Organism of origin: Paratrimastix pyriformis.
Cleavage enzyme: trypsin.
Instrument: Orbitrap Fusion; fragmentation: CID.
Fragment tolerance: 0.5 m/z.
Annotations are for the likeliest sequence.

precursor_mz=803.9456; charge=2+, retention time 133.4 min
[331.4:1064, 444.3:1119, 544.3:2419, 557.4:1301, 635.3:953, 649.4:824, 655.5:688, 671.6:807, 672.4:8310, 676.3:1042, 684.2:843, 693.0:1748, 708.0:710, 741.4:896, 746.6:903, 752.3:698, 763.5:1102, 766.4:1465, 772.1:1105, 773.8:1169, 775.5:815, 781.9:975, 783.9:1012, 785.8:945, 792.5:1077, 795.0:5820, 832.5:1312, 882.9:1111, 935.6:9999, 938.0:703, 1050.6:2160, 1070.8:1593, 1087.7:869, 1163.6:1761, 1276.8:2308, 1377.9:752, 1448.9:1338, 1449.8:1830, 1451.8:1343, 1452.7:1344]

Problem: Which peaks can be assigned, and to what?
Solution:
331.4 → b1+
444.3 → b2+
557.4 → b3+
649.4 → b9++
655.5 → b4-NH3+
672.4 → b4+
693.0 → b10++
775.5 → y7+
795.0 → prec-H2O++
832.5 → b5+
935.6 → y8+
1050.6 → y9+
1087.7 → b7+
1163.6 → y10+
1276.8 → y11+

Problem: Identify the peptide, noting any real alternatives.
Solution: [TMT6plex]-TLLDC[Carbamidomethyl]VRPLSFG, 99%

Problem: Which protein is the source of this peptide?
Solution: Cancer susceptibility candidate protein 1 (PAPYR_5286, A0ABQ8UM48), residues 561 to 572.

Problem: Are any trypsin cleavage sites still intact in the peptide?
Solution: Zero.

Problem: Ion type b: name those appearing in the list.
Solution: b1, b2, b3, b4, b5, b7, b9 and b10.

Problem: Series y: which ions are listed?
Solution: y7, y8, y9, y10 and y11.